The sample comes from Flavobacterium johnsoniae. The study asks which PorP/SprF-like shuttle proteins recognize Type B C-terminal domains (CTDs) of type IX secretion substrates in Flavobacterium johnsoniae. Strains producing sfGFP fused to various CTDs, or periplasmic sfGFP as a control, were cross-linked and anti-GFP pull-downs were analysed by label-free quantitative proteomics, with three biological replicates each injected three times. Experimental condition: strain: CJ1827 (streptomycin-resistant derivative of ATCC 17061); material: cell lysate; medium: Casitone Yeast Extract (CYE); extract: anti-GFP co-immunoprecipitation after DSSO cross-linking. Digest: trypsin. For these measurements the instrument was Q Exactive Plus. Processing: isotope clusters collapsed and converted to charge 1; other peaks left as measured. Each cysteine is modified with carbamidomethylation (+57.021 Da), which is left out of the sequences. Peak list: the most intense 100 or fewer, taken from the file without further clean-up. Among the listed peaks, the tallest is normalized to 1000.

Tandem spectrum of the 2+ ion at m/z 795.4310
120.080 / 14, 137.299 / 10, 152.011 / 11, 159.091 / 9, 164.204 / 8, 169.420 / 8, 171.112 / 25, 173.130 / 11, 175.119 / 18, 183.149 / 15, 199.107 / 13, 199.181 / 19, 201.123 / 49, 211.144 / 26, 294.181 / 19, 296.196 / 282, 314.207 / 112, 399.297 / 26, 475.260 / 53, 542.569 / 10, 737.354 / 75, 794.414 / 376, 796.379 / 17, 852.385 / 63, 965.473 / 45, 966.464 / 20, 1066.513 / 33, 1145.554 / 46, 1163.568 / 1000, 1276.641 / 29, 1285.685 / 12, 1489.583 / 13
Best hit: LSLLPTLDFDAAASR [99%]
Modified residues: none; Calculated mass: 1588.8461 Da; Error: +0.9 ppm; Explained intensity: 77%; Cleavages seen: 9 of 14; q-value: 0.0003
Fragment matches:
ion	m/z
imm. F	120.080
internal PT-CO	171.112
a2	173.130
y1	175.119
internal LP-CO	183.149
internal PT	199.107
b2	201.123
internal LP	211.144
b3-H2O	296.196
b3	314.207
y5	475.260
y7	737.354
y8	852.385
y9	965.473
y10	1066.513
y11-H2O	1145.554
y11	1163.568
y12	1276.641